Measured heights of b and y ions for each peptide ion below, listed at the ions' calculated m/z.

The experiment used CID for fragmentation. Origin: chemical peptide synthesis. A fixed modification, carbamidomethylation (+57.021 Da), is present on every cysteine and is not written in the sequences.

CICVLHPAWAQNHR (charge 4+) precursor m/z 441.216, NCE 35
```text
156.593/8 = y2++
175.119/22 = y1
185.431/10 = y4+++
209.110/2 = y5+++
213.614/14 = y3++
271.137/1 = y6+++
274.122/72 = b2
277.643/8 = y4++
312.178/28 = y2
313.162/14 = y5++
327.167/185 = y8+++
372.853/111 = y9+++
392.186/103 = b6++
406.202/39 = y6++
410.548/75 = y10+++
426.221/88 = y3
441.720/1 = y7++
476.231/8 = b8++
490.246/437 = y8++
496.914/999 = y12+++
529.915/15 = b13+++
533.221/17 = b4
534.609/65 = y13+++
554.279/41 = y4
558.776/71 = y9++
569.270/21 = b9++
604.789/36 = b10++
615.318/102 = y10++
625.316/23 = y5
646.305/23 = b5
664.852/17 = y11++
668.818/10 = b11++
725.840/5 = b12++
744.867/8 = y12++
783.364/24 = b6
794.369/5 = b13++
801.410/1 = y13++
811.396/18 = y6
882.433/5 = y7
951.454/2 = b8
979.486/7 = y8
```

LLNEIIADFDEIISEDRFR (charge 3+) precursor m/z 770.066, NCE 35
```text
227.175/18 = b2
239.648/6 = y3++
297.161/2 = y4++
322.187/6 = y2
341.218/24 = b3
405.199/5 = y6++
461.741/5 = y7++
470.261/90 = b4
478.288/20 = y3
518.283/12 = y8++
582.804/29 = y9++
583.345/108 = b5
593.315/7 = y4
640.318/25 = y10++
696.429/50 = b6
713.852/62 = y11++
722.358/12 = y5
806.884/494 = y13++
809.390/5 = y6
863.426/999 = y14++
882.493/14 = b8
919.968/442 = y15++
922.474/10 = y7
984.489/152 = y16++
994.005/3 = b17++
1029.562/3 = b9
1035.558/3 = y8
1041.510/702 = y17++
1067.539/91 = b18++
1098.053/36 = y18++
1144.589/3 = b10
1164.601/3 = y9
1273.631/1 = b11
1279.628/3 = y10
1426.696/1 = y11
1715.874/1 = b15
1830.901/1 = b16
```

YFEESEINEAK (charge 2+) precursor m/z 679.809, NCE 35
```text
218.150/31 = y2
287.663/1 = y5++
311.139/323 = b2
347.193/43 = y3
352.185/1 = y6++
395.701/4 = y7++
440.182/140 = b3
461.235/265 = y4
524.743/21 = y9++
569.224/180 = b4
574.320/195 = y5
598.278/73 = y10++
656.256/51 = b5
703.362/159 = y6
785.299/73 = b6
790.394/424 = y7
898.383/116 = b7
919.437/407 = y8
1012.426/41 = b8
1048.479/999 = y9
1141.468/71 = b9
1195.548/58 = y10
1212.505/50 = b10
```